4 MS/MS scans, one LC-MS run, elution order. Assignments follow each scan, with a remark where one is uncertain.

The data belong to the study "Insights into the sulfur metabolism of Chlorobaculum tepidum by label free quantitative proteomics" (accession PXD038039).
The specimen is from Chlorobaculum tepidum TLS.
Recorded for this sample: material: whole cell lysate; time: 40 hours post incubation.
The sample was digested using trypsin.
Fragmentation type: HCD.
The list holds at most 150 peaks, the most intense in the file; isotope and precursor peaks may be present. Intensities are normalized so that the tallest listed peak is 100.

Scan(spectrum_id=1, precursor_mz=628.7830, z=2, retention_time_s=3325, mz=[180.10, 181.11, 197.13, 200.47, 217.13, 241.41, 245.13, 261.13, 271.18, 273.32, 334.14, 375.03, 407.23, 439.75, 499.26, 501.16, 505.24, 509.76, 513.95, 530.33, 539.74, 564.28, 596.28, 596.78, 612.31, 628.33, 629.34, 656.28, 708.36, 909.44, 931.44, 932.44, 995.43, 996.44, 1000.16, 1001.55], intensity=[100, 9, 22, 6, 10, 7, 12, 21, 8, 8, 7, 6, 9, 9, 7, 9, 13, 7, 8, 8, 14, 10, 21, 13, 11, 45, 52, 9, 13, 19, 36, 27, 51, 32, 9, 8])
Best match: not identified

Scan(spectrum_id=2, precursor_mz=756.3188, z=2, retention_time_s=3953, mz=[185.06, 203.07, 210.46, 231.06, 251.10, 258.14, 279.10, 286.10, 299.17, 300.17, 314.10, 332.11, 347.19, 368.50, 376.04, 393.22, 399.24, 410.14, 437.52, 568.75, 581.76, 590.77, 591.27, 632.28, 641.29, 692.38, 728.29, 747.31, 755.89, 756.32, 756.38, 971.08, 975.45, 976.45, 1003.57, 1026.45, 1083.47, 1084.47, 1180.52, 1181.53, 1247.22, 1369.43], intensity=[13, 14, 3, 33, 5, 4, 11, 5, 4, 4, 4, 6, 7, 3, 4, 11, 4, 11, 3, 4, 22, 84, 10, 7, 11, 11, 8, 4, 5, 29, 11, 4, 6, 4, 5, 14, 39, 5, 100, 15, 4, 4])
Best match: no peptide assigned

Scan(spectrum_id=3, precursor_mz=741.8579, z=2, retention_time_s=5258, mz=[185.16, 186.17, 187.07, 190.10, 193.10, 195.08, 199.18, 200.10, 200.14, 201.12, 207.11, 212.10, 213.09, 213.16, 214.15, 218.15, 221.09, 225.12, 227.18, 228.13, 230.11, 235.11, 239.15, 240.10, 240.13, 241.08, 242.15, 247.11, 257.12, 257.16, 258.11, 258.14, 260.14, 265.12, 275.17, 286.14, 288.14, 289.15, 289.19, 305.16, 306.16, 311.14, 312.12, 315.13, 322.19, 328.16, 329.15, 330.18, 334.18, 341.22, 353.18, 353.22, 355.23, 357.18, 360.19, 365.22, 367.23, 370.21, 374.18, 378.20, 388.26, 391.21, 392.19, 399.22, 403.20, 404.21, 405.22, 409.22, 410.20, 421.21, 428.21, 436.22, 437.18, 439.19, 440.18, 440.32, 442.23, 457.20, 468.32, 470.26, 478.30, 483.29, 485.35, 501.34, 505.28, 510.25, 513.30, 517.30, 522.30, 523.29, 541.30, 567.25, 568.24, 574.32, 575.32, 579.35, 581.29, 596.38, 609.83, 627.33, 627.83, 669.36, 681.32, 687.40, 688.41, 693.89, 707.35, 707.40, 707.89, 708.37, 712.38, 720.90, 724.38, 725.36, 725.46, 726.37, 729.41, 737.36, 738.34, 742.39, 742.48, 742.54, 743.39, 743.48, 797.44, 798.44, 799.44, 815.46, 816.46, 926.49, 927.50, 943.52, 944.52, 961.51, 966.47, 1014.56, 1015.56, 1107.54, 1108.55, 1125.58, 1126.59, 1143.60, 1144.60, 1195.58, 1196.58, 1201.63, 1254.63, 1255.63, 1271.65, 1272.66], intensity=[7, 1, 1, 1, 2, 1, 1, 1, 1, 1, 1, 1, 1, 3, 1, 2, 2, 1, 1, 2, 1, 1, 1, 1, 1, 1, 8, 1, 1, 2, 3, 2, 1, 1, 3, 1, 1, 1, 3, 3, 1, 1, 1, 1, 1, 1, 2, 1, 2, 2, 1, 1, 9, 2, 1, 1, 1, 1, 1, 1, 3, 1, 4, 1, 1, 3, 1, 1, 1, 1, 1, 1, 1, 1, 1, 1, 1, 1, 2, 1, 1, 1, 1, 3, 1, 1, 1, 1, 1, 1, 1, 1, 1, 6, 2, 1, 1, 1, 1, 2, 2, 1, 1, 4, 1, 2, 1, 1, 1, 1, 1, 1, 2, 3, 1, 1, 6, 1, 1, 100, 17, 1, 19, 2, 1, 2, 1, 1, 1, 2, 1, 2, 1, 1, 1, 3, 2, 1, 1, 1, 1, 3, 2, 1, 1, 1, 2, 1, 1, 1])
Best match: no peptide assigned
Some peaks fit a peptide that may have been co-isolated: IVQEAQQLGIDAAK (2+), giving 213.16 is b2; 218.15 is y2; 289.19 is y3; 341.22 is b3; 404.21 is y4; 470.26 is b4; 517.30 is y5; 541.30 is b5; 574.32 is y6; 669.36 is b6; 687.40 is y7; 815.46 is y8; 943.52 is y9; 1014.56 is y10; 1143.60 is y11; 1271.65 is y12

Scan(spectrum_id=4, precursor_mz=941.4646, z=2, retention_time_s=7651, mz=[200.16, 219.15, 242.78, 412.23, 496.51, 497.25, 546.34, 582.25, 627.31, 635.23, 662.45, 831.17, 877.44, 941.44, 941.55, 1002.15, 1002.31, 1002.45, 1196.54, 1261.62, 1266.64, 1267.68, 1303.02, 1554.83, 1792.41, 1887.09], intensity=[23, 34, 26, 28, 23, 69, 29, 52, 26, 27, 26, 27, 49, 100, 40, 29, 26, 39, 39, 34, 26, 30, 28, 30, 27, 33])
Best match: not identified